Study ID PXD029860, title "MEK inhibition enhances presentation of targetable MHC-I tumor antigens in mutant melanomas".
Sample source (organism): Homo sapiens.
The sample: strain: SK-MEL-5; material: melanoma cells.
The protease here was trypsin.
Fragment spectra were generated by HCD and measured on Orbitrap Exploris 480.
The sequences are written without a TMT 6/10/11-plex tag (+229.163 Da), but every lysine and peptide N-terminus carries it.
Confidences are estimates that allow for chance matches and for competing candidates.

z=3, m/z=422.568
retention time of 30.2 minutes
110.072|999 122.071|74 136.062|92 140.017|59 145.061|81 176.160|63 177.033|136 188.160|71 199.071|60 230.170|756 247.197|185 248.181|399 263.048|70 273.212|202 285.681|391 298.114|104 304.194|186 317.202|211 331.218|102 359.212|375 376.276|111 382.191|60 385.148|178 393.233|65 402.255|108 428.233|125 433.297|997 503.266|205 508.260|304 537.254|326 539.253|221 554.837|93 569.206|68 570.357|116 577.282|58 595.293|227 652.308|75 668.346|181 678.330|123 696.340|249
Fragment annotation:
y1 +K 376.276
y2 +G 433.297
y3 +H 570.357
y3++ 285.681
b1 +Y 393.233
b2 +D 508.260
b3 +S 595.293
b4 +T 696.340
y6-H2O++ 428.233
b3-H2O 577.282
b4-H2O 678.330
a4 668.346
H immonium 110.072
tag ion 230.170
Suggested sequence: YDSTHGK (prob. 99%)
Mods: only the fixed ones | Calculated monoisotopic mass: 1264.6817 Da | Cleavages seen: 6 of 6 | From protein: Glyceraldehyde-3-phosphate dehydrogenase (GAPDH, P04406) | Residues: 49-55 | Protein's organism: Homo sapiens | Precursor neutral mass: 1264.682 Da | Termini: one end was not made by the enzyme | Residues the ladder does not order: none